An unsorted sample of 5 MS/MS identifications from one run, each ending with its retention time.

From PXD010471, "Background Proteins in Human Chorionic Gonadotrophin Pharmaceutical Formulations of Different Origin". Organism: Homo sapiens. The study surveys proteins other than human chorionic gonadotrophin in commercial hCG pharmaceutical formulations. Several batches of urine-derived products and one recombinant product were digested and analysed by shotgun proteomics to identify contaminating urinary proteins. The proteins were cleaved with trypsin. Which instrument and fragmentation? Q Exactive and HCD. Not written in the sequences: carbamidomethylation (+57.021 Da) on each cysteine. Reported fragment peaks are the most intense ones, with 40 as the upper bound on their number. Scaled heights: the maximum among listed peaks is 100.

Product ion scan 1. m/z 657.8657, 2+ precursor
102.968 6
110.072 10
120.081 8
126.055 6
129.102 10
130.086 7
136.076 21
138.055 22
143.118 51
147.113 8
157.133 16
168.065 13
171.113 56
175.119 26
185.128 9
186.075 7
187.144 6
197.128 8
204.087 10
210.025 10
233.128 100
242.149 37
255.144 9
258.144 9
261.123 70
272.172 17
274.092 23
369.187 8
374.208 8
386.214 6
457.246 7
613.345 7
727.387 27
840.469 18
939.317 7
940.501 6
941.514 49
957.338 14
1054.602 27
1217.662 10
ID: PYITINNLNPR
ID confidence: 0.99
Peak annotations:
102.968 6 ?
110.072 10 ?
120.081 8 ?
126.055 6 ?
129.102 10 ?
130.086 7 ?
136.076 21 Imm-Y
138.055 22 ?
143.118 51 ?
147.113 8 ?
157.133 16 ?
168.065 13 ?
171.113 56 ?
175.119 26 y1
185.128 9 ?
186.075 7 ?
187.144 6 ?
197.128 8 ?
204.087 10 ?
210.025 10 ?
233.128 100 a2
242.149 37 ?
255.144 9 y2-NH3
258.144 9 ?
261.123 70 b2
272.172 17 y2
274.092 23 ?
369.187 8 y3-NH3
374.208 8 b3
386.214 6 y3
457.246 7 b4-H2O
613.345 7 y5
727.387 27 y6
840.469 18 y7
939.317 7 ?
940.501 6 ?
941.514 49 y8
957.338 14 ?
1054.602 27 y9
1217.662 10 y10
RT: 23.4 min

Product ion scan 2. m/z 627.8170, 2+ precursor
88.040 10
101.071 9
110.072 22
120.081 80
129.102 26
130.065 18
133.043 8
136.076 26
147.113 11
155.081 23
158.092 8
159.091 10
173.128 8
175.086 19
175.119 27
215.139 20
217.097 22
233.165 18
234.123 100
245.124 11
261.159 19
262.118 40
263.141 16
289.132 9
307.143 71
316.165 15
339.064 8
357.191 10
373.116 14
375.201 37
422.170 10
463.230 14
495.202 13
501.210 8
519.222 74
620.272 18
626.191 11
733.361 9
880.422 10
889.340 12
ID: NFLFLTPDCK
ID confidence: 0.99
Peak annotations:
88.040 10 Imm-D
101.071 9 ?
110.072 22 ?
120.081 80 Imm-F
129.102 26 y1-H2O
130.065 18 ?
133.043 8 Imm-C(cam)
136.076 26 ?
147.113 11 y1
155.081 23 ?
158.092 8 ?
159.091 10 ?
173.128 8 ?
175.086 19 ?
175.119 27 ?
215.139 20 internal LT
217.097 22 ?
233.165 18 internal FL-CO
234.123 100 a2
245.124 11 ?
261.159 19 internal FL
262.118 40 b2
263.141 16 ?
289.132 9 y2-H2O
307.143 71 y2
316.165 15 ?
339.064 8 ?
357.191 10 b3-H2O
373.116 14 internal PDC
375.201 37 b3
422.170 10 y3
463.230 14 ?
495.202 13 ?
501.210 8 y4-H2O
519.222 74 y4
620.272 18 y5
626.191 11 ?
733.361 9 y6
880.422 10 y7
889.340 12 ?
RT: 31.1 min

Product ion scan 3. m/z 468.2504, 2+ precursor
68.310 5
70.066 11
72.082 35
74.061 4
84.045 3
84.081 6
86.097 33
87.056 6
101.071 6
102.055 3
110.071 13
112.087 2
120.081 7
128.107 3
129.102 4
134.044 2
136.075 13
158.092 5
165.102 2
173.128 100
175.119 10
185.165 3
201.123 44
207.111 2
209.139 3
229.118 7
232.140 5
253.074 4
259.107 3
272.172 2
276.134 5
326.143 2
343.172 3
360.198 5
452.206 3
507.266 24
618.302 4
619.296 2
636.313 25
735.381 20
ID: SLVEFQGR
ID confidence: 0.99
Peak annotations:
68.310 5 ?
70.066 11 ?
72.082 35 Imm-V
74.061 4 ?
84.045 3 Imm-E-H2O
84.081 6 ?
86.097 33 Imm-L/I
87.056 6 ?
101.071 6 Imm-Q
102.055 3 Imm-E
110.071 13 ?
112.087 2 Imm-R-NH3
120.081 7 Imm-F
128.107 3 ?
129.102 4 ?
134.044 2 ?
136.075 13 ?
158.092 5 y1-NH3
165.102 2 ?
173.128 100 a2
175.119 10 y1
185.165 3 ?
201.123 44 b2
207.111 2 ?
209.139 3 ?
229.118 7 internal VE
232.140 5 y2
253.074 4 ?
259.107 3 ?
272.172 2 ?
276.134 5 internal FQ
326.143 2 ?
343.172 3 y3-NH3
360.198 5 y3
452.206 3 ?
507.266 24 y4
618.302 4 y5-H2O
619.296 2 ?
636.313 25 y5
735.381 20 y6
RT: 16.1 min

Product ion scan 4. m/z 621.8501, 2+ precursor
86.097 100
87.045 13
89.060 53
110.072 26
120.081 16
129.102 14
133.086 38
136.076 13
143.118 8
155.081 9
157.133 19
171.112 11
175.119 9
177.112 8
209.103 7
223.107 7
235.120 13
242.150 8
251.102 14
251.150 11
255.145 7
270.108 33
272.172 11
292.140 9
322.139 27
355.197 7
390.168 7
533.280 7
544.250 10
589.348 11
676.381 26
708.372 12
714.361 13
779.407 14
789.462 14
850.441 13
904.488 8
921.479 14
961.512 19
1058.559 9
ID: ALPGDLSGLFPR
ID confidence: 0.99
Peak annotations:
86.097 100 Imm-L/I
87.045 13 ?
89.060 53 ?
110.072 26 ?
120.081 16 Imm-F
129.102 14 ?
133.086 38 ?
136.076 13 ?
143.118 8 ?
155.081 9 ?
157.133 19 a2
171.112 11 ?
175.119 9 y1
177.112 8 ?
209.103 7 ?
223.107 7 ?
235.120 13 ?
242.150 8 ?
251.102 14 ?
251.150 11 ?
255.145 7 y2-NH3
270.108 33 internal PGD
272.172 11 y2
292.140 9 ?
322.139 27 ?
355.197 7 ?
390.168 7 ?
533.280 7 ?
544.250 10 ?
589.348 11 y5
676.381 26 y6
708.372 12 ?
714.361 13 ?
779.407 14 ?
789.462 14 y7
850.441 13 ?
904.488 8 y8
921.479 14 ?
961.512 19 y9
1058.559 9 y10
RT: 35.0 min

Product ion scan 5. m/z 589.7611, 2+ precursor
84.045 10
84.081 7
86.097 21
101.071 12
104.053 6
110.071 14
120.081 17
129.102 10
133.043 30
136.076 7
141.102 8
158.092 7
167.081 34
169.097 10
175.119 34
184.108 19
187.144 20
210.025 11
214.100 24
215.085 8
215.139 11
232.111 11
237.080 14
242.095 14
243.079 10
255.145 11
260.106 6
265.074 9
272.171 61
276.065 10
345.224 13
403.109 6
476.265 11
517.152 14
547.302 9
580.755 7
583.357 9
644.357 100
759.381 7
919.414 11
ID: QMCDPAMGLR
ID confidence: 0.99
Peak annotations:
84.045 10 Imm-Q-NH3
84.081 7 ?
86.097 21 Imm-L/I
101.071 12 a1
104.053 6 Imm-M
110.071 14 ?
120.081 17 ?
129.102 10 ?
133.043 30 Imm-C(cam)
136.076 7 ?
141.102 8 internal PA-CO
158.092 7 y1-NH3
167.081 34 ?
169.097 10 internal PA
175.119 34 y1
184.108 19 ?
187.144 20 ?
210.025 11 ?
214.100 24 ?
215.085 8 ?
215.139 11 ?
232.111 11 a2
237.080 14 ?
242.095 14 b2-H2O
243.079 10 b2-NH3
255.145 11 ?
260.106 6 b2
265.074 9 ?
272.171 61 ?
276.065 10 internal CD
345.224 13 y3
403.109 6 b3-NH3
476.265 11 y4
517.152 14 b4-H2O
547.302 9 y5
580.755 7 precursor-H2O++
583.357 9 ?
644.357 100 y6
759.381 7 y7
919.414 11 y8
RT: 16.2 min